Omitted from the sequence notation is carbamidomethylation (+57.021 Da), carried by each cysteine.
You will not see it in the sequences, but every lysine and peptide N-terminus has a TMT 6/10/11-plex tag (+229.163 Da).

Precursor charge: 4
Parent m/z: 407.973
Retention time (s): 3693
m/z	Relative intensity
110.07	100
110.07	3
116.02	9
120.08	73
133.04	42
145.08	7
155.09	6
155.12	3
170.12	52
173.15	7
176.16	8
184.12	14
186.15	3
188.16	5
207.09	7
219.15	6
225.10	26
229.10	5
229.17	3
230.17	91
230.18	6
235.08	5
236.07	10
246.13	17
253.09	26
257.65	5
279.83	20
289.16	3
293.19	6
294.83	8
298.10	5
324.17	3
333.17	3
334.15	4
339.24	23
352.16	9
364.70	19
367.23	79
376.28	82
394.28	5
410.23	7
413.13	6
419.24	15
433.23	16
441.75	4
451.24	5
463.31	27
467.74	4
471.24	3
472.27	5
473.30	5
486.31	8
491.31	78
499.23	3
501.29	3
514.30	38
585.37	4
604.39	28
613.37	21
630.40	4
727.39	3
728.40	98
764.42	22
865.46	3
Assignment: HFVDHCLDK
Confidence: firm, 99%
Modifications: only the fixed ones
Formula: C67[13C]8H115N17[15N]2O19S
Explained intensity: 77%
Protein: Metal-sensitive transcriptional repressor (Dhaf_0855, B8FX32)
Location: 57-65
Organism: Desulfitobacterium hafniense
Precursor neutral mass: 1627.863 Da
Order not fixed by the main ion series: none
Assignments: 110.07 is immonium H, 728.40 is b4, 230.17 is whole tag, 376.28 is y1, 367.23 is b1, 491.31 is y2, 120.08 is immonium F, 133.04 is immonium C(cam), 514.30 is b2, 604.39 is y3, 253.09 is int(DH), 225.10 is int(DH-CO), 339.24 is a1, 764.42 is y4, 613.37 is b3, 364.70 is b4 2+, 433.23 is b5 2+, 184.12 is b1 2+, 352.16 is int(VDH), 486.31 is a2, 413.13 is int(DHC), 298.10 is int(HC), 473.30 is y2-H2O, 451.24 is y5 2+, 257.65 is b2 2+, 585.37 is a3, 289.16 is b5 3+, 865.46 is b5, 499.23 is int(FVDH)

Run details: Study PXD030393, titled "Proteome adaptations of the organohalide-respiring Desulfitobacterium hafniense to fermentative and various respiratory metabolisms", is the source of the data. Organism: Desulfitobacterium hafniense DCB-2. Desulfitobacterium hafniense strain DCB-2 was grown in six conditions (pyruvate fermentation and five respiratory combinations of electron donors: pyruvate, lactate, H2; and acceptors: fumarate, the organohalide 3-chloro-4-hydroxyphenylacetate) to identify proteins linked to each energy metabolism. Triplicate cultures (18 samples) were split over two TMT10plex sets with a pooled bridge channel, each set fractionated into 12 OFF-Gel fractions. Sample conditions: strain: DCB-2; material: cells; extract: OFF-Gel peptide fraction; fraction: 07. Digestion enzyme: trypsin. MS/MS on Orbitrap Fusion Lumos, fragmentation by HCD.